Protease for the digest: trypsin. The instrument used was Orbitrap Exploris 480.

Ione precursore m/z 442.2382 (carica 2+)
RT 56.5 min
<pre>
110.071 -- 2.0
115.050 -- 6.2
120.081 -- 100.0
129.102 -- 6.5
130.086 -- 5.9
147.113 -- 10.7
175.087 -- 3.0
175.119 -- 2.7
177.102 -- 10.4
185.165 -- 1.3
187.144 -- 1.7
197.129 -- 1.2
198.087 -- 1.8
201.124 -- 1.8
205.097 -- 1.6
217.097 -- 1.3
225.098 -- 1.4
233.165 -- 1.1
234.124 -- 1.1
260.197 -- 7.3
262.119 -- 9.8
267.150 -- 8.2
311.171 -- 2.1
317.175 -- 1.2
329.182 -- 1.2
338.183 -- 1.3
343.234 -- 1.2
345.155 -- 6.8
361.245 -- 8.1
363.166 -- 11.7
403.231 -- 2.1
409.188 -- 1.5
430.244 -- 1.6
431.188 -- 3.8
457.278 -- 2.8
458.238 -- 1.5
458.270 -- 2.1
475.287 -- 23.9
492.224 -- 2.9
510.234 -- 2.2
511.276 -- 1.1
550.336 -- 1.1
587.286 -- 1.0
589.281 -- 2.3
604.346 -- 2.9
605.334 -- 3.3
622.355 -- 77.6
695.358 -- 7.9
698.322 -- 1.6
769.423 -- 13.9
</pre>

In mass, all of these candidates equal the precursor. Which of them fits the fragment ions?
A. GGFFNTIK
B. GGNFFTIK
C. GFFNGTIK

A: GGFFNTIK. b and y ions that find a matching peak: 9 for A, 5 for B and 4 for C.

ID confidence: secure
Fragment annotation: 147.113 is y1, 260.197 is y2, 361.245 is y3, 475.287 is y4, 622.355 is y5, 769.423 is y6, 115.050 is b2, 262.119 is b3, 409.188 is b4, 129.102 is y1-H2O, 130.086 is y1-NH3, 343.234 is y3-H2O, 457.278 is y4-H2O, 604.346 is y5-H2O, 605.334 is y5-NH3, 234.124 is a3, 177.102 is int GF-CO, 205.097 is int GF, 311.171 is int NTI-H2O, 329.182 is int NTI, 345.155 is int FNT-H2O, 363.166 is int FNT, 510.234 is int FFNT, 120.081 is F immonium